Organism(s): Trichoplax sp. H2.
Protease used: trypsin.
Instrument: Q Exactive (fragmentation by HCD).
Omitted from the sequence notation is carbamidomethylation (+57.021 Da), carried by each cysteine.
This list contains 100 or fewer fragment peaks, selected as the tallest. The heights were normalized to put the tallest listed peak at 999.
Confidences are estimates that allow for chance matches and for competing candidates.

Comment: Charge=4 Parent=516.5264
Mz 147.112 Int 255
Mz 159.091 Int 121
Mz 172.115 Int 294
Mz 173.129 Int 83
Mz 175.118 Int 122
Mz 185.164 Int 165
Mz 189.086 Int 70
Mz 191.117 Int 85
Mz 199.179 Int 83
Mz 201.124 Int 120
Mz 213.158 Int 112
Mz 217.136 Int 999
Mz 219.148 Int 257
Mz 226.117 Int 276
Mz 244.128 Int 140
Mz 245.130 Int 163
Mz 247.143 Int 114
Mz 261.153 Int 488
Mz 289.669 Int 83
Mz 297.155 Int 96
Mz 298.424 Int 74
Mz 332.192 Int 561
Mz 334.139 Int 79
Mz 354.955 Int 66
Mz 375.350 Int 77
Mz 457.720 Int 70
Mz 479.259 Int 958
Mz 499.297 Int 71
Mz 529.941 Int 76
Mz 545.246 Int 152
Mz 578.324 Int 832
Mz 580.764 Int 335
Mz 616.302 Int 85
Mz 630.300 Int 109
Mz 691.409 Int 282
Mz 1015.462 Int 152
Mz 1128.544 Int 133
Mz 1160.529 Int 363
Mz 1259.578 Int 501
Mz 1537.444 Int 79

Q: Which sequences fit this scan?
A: MLSEDELRDAVLLVFANK
Match confidence: near certain, 99%

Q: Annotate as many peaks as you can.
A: 147.11 y1 | 173.13 internal LS-CO | 185.16 internal VL-CO | 201.12 internal LS | 213.16 internal VL | 217.14 a2 | 219.15 internal VF-CO | 244.13 y2-NH3 | 245.13 b2 | 247.14 internal VF | 261.15 y2 | 289.67 y5^2 | 332.19 y3 | 479.26 y4 | 545.25 b9^2 | 578.32 y5 | 580.76 b10^2 | 630.30 b11^2 | 691.41 y6 | 1160.53 b10 | 1259.58 b11

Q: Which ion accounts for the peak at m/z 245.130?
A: Identity of m/z 245.130: b2 - the first 2 residues (ML), charge 1+.

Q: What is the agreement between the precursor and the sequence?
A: Compared with the calculated m/z (516.5265), the error amounts to -0.2 ppm.

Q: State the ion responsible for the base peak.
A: The m/z 217.136 peak is a2, meaning the first 2 residues (ML), charge 1+, minus CO.